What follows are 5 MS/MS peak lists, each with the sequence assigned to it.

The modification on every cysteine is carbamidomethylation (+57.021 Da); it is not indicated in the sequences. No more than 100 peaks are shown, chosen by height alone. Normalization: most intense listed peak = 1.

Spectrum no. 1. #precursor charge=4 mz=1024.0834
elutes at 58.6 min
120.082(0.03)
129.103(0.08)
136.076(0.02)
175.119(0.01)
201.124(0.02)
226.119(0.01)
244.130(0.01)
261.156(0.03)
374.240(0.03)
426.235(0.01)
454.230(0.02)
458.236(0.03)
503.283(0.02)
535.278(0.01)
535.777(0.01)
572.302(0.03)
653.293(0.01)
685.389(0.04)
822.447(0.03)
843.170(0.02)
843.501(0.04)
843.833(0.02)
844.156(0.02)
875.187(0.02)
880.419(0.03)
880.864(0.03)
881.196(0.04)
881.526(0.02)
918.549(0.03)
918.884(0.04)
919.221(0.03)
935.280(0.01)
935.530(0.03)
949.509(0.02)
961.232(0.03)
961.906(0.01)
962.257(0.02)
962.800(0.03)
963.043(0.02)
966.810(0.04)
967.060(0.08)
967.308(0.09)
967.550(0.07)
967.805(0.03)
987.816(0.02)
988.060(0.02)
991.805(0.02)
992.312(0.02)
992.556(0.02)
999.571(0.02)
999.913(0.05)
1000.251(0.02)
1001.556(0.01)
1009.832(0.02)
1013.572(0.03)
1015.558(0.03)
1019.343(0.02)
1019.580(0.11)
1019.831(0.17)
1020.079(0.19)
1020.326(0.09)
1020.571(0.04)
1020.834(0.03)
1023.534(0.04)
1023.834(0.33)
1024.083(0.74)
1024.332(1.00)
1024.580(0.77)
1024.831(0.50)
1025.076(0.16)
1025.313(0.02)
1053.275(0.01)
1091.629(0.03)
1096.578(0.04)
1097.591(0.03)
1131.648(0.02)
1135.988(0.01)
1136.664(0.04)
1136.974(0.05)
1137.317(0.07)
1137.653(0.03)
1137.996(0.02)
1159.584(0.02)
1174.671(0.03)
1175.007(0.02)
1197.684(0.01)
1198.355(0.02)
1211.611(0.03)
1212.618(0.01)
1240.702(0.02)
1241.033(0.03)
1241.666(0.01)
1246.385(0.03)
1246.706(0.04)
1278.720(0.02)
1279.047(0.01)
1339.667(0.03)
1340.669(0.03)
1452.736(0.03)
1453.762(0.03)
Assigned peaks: 120.082 F immonium | 129.103 y1-H2O+ | 201.124 a2+ | 244.130 y2-NH3+ | 261.156 y2+ | 374.240 y3+ | 426.235 b4-H2O+ | 503.283 y4+ | 572.302 b5+ | 685.389 b6+ | 822.447 b7+ | 843.170 b23+++ | 843.501 b23+++ isotope | 843.833 b23+++ 2nd isotope | 844.156 y21+++ | 880.864 b24+++ | 881.196 b24+++ isotope | 881.526 b24+++ 2nd isotope | 918.549 b25+++ | 918.884 b25+++ isotope | 919.221 b25+++ 2nd isotope | 949.509 y8+ | 961.232 b26+++ | 967.060 b18++ | 999.571 b27+++ | 999.913 b27+++ isotope | 1000.251 b27+++ 2nd isotope | 1015.558 b19++ | 1019.343 prec-H2O++++ | 1019.580 prec-NH3++++ | 1019.831 prec-NH3++++ isotope | 1020.079 prec-NH3++++ 2nd isotope | 1020.326 prec-NH3++++ 3rd isotope | 1023.834 prec++++ | 1024.083 prec++++ isotope | 1024.332 prec++++ 2nd isotope | 1024.580 prec++++ 3rd isotope | 1096.578 y9+ | 1136.664 y30+++ | 1211.611 y10+ | 1212.618 y10+ isotope | 1339.667 y11+ | 1340.669 y11+ isotope | 1452.736 y12+
Proposed sequence: LDKSQIHDIVLVGGSTRIPKIQKLLQDFFNGKELNK as its M+1 isotope (90%)
Modifications: none

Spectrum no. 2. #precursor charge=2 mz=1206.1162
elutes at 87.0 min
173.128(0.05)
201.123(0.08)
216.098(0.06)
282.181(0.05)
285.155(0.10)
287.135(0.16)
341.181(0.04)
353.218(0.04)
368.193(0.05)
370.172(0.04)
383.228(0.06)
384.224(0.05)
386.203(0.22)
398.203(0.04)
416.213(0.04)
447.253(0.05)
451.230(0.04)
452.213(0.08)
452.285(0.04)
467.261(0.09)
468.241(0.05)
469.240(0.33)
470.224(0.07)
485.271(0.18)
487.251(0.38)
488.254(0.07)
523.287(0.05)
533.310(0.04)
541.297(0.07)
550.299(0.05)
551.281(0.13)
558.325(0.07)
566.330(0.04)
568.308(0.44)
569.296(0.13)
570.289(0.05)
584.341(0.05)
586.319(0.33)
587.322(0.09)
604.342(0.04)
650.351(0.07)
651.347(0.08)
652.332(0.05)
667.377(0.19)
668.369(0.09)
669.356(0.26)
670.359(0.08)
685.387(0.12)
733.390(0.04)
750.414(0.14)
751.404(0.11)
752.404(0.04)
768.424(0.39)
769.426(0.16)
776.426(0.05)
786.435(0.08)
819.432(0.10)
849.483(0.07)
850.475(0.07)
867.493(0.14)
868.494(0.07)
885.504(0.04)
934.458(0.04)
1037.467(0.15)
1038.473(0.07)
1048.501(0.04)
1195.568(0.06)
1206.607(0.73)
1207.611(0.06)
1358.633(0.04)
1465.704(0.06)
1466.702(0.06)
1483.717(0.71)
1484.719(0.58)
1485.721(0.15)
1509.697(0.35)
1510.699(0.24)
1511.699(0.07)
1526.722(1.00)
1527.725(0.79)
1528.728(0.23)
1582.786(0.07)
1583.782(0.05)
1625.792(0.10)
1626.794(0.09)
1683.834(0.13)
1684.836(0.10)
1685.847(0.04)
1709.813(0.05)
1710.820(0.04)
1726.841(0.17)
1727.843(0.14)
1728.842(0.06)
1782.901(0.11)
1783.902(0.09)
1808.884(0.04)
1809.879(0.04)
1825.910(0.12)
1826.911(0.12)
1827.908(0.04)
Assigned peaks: 173.128 a2+ | 201.123 b2+ | 216.098 int TN | 285.155 int NAV | 287.135 int TNA | 384.224 int NAVV | 386.203 int VTNA | 398.203 b4-H2O+ | 416.213 b4+ | 469.240 b5-H2O+ | 470.224 b5-NH3+ | 487.251 b5+ | 488.254 b5+ isotope | 558.325 a6+ | 568.308 b6-H2O+ | 569.296 b6-NH3+ | 586.319 b6+ | 587.322 b6+ isotope | 604.342 y5+ | 667.377 b7-H2O+ | 685.387 b7+ | 768.424 b8-H2O+ | 769.426 b8-H2O+ isotope | 786.435 b8+ | 819.432 y7+ | 867.493 b9-H2O+ | 868.494 b9-H2O+ isotope | 885.504 b9+ | 934.458 y8+ | 1048.501 y9+ | 1195.568 y10+ | 1358.633 y11+ | 1509.697 y13-NH3+ | 1510.699 y13-NH3+ isotope | 1511.699 y13-NH3+ 2nd isotope | 1526.722 y13+ | 1527.725 y13+ isotope | 1528.728 y13+ 2nd isotope | 1625.792 y14+ | 1626.794 y14+ isotope | 1709.813 y15-NH3+ | 1710.820 y15-NH3+ isotope | 1726.841 y15+ | 1727.843 y15+ isotope | 1728.842 y15+ 2nd isotope | 1808.884 y16-NH3+ | 1809.879 y16-NH3+ isotope | 1825.910 y16+ | 1826.911 y16+ isotope | 1827.908 y16+ 2nd isotope
Proposed sequence: TVTNAVVTVPAYFNDSQRQ[Deamidated]ATK (95%)
Modifications: deamidation on Q19

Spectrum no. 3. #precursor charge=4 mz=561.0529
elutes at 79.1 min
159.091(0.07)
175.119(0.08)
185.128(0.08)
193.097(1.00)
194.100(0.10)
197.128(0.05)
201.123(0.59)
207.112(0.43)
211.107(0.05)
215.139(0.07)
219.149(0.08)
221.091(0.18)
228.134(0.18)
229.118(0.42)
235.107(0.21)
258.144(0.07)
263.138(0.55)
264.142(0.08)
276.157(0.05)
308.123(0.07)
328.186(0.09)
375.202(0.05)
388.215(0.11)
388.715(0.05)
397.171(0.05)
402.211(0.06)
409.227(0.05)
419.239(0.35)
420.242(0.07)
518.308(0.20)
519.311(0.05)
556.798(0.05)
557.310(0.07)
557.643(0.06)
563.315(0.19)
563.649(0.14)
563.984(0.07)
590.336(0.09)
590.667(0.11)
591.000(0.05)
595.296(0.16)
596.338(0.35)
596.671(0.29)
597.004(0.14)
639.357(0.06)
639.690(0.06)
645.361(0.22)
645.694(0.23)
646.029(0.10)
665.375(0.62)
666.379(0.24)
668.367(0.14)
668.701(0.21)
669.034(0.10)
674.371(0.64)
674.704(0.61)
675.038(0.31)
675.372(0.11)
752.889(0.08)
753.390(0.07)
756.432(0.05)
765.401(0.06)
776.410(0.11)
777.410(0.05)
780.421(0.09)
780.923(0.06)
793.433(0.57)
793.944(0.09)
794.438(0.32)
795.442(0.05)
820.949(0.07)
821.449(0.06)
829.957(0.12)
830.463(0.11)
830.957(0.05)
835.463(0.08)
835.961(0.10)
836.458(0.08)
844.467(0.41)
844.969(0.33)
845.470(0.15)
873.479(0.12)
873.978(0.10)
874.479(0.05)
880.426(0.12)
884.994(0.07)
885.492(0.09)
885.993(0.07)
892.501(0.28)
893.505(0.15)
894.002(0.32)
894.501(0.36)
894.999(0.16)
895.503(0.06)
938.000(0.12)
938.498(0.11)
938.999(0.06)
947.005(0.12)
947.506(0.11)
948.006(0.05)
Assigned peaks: 193.097 a2+ | 194.100 a2+ isotope | 221.091 b2+ | 258.144 y2-H2O+ | 276.157 y2+ | 308.123 b3+ | 556.798 prec-NH3++++ | 563.315 y14+++ | 563.649 y14+++ isotope | 563.984 y14+++ 2nd isotope | 596.338 y15+++ | 596.671 y15+++ isotope | 597.004 y15+++ 2nd isotope | 645.361 y16+++ | 645.694 y16+++ isotope | 646.029 y16+++ 2nd isotope | 674.371 y17+++ | 674.704 y17+++ isotope | 675.038 y17+++ 2nd isotope | 675.372 y17+++ 3rd isotope | 835.463 y14-H2O++ | 835.961 y14-NH3++ | 836.458 y14-NH3++ isotope | 844.467 y14++ | 844.969 y14++ isotope | 845.470 y14++ 2nd isotope | 884.994 y15-H2O++ | 885.492 y15-NH3++ | 885.993 y15-NH3++ isotope | 894.002 y15++ | 894.501 y15++ isotope | 894.999 y15++ 2nd isotope | 895.503 y15++ 3rd isotope
Proposed sequence: GYSFVTTAEREIVRDIKEK (99%)
Modifications: none

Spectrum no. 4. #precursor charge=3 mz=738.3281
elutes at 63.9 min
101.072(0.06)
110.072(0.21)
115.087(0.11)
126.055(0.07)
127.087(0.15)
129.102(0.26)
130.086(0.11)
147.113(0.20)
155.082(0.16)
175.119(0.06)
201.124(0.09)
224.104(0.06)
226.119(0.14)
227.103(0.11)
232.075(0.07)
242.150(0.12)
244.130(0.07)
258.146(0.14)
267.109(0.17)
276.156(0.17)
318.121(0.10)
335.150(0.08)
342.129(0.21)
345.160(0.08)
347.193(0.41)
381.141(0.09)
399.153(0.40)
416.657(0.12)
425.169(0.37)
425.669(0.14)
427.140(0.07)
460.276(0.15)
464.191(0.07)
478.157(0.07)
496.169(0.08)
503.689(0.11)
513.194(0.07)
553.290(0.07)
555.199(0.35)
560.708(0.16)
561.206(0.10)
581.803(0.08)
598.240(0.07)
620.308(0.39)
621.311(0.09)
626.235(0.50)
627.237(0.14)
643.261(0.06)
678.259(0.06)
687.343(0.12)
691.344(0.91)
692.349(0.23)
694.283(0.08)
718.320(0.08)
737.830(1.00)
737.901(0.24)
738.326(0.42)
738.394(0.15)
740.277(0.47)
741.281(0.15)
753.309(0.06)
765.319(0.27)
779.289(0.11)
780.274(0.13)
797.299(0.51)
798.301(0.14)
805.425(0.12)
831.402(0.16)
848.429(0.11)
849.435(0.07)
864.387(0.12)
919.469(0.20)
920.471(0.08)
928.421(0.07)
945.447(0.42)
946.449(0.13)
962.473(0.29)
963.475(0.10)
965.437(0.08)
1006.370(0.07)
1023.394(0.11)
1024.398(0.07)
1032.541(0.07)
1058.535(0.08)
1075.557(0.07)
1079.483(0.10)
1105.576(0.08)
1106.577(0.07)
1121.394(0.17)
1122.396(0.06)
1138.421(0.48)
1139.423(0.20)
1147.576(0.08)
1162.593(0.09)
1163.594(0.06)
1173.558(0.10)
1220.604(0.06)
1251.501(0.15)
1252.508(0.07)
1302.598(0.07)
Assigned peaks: 101.072 Q immonium | 110.072 H immonium | 127.087 int GP-CO | 129.102 y1-H2O+ | 130.086 y1-NH3+ | 147.113 y1+ | 155.082 int GP | 227.103 int PE | 232.075 int AC | 258.146 y2-H2O+ | 267.109 b2+ | 276.156 y2+ | 342.129 int PED | 345.160 int ACI | 347.193 y3+ | 399.153 b7++ | 427.140 b3+ | 460.276 y4+ | 503.689 b9-NH3++ | 555.199 b4+ | 560.708 b10-H2O++ | 561.206 b10-H2O++ isotope | 598.240 a5+ | 620.308 y5+ | 621.311 y5+ isotope | 626.235 b5+ | 627.237 b5+ isotope | 691.344 y6+ | 692.349 y6+ isotope | 738.326 prec+++ | 740.277 b6+ | 741.281 b6+ isotope | 753.309 b13-NH3++ | 779.289 b7-H2O+ | 780.274 b7-NH3+ | 797.299 b7+ | 798.301 b7+ isotope | 831.402 y7-NH3+ | 848.429 y7+ | 849.435 y7+ isotope | 945.447 y8-NH3+ | 946.449 y8-NH3+ isotope | 962.473 y8+ | 963.475 y8+ isotope | 1006.370 b9-NH3+ | 1023.394 b9+ | 1024.398 b9+ isotope | 1058.535 y9-NH3+ | 1075.557 y9+ | 1121.394 b10-NH3+ | 1122.396 b10-NH3+ isotope | 1138.421 b10+ | 1139.423 b10+ isotope | 1173.558 y10-NH3+ | 1251.501 b11+ | 1252.508 b11+ isotope | 1302.598 y11-NH3+
Proposed sequence: HECQANGPEDLNR[Deamidated]ACIAEK (99%)
Modifications: citrullination on R13

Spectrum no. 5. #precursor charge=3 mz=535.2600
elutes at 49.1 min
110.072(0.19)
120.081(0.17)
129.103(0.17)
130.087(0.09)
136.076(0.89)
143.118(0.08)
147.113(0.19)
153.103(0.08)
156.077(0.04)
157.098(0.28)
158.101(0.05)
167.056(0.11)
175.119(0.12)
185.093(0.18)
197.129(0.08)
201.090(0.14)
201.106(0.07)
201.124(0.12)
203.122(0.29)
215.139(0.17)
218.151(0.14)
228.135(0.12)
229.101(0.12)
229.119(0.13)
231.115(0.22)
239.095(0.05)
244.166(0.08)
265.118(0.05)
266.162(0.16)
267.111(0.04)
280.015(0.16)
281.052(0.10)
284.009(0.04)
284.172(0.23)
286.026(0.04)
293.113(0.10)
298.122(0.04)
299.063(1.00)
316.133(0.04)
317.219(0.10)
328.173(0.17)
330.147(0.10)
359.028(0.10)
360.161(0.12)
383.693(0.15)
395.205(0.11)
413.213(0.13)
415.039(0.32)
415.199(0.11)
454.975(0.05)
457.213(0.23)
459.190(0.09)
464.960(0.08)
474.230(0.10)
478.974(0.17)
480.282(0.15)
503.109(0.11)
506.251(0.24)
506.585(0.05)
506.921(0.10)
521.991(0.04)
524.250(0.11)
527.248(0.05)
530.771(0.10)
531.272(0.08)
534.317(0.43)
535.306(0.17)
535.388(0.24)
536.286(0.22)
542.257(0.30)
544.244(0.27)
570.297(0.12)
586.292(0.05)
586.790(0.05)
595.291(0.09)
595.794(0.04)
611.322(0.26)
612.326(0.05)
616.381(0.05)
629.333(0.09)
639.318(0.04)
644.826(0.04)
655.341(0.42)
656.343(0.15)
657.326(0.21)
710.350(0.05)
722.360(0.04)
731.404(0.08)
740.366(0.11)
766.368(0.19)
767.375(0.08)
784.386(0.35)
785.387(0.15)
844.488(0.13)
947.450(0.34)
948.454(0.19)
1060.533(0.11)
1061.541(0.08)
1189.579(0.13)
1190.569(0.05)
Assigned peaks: 110.072 H immonium | 129.103 y1-H2O+ | 130.087 y1-NH3+ | 136.076 Y immonium | 147.113 y1+ | 157.098 a2+ | 158.101 a2+ isotope | 185.093 b2+ | 201.106 int PM-CO | 201.124 int VQ[Deamidated]-CO | 203.122 int MV-CO | 229.101 int PM | 229.119 int VQ[Deamidated] | 231.115 int MV | 265.118 int YE-CO | 266.162 y2-H2O+ | 267.111 int EH | 284.172 y2+ | 293.113 int YE | 298.122 b3-H2O+ | 316.133 b3+ | 328.173 y5++ | 360.161 int MVQ[Deamidated] | 383.693 y6-H2O++ | 395.205 y3-H2O+ | 413.213 y3+ | 415.199 b4+ | 457.213 int PMVQ[Deamidated] | 474.230 y7++ | 506.251 y12+++ | 506.585 y12+++ isotope | 524.250 y4-H2O+ | 530.771 y8++ | 531.272 y8++ isotope | 542.257 y4+ | 544.244 b5+ | 570.297 int PMVQ[Deamidated]I | 586.292 y9-H2O++ | 586.790 y9-H2O++ isotope | 595.291 y9++ | 595.794 y9++ isotope | 629.333 a6+ | 639.318 b6-H2O+ | 644.826 y10++ | 655.341 y5+ | 656.343 y5+ isotope | 657.326 b6+ | 710.350 y11++ | 766.368 y6-H2O+ | 767.375 y6-H2O+ isotope | 784.386 y6+ | 785.387 y6+ isotope | 947.450 y7+ | 948.454 y7+ isotope | 1060.533 y8+ | 1061.541 y8+ isotope | 1189.579 y9+
Proposed sequence: SPMVQ[Deamidated]IYELEEHK (90%)
Modifications: deamidation on Q5

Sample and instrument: The biological material was derived from Homo sapiens. The proteins were cleaved with trypsin. For these spectra the fragmentation method was HCD.